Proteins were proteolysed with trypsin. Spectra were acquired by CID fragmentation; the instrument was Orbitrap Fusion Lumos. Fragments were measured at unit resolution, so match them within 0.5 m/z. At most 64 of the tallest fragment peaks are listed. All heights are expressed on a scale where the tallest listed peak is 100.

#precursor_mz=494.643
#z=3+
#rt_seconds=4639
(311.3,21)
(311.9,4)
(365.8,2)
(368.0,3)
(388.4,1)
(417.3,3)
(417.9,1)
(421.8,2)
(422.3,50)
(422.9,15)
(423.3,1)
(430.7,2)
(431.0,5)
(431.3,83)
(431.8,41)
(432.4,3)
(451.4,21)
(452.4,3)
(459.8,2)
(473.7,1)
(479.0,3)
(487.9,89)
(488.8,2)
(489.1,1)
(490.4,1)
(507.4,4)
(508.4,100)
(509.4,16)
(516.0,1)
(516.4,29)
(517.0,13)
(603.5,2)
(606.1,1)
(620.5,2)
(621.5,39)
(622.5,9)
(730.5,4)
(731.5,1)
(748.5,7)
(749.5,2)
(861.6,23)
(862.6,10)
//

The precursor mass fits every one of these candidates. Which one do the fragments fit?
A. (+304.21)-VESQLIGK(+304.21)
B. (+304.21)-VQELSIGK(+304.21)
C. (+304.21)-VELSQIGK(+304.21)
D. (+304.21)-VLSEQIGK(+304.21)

A, (+304.21)-VESQLIGK(+304.21). Compare the matched b and y ions: 9 for A, 5 for B, 6 for C and 7 for D.

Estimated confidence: 90%
Peak annotations:
451.4: y1
508.4: y2
621.5: y3
311.3: y3(2+)
368.0: y4(2+)
748.5: b4
861.6: b5
431.3: b5(2+)
487.9: b6(2+)
516.4: b7(2+)
730.5: b4-18
422.3: b5-18(2+)
479.0: b6-18(2+)
507.4: b7-18(2+)
452.4: y1 M+1
509.4: y2 M+1
622.5: y3 M+1
749.5: b4 M+1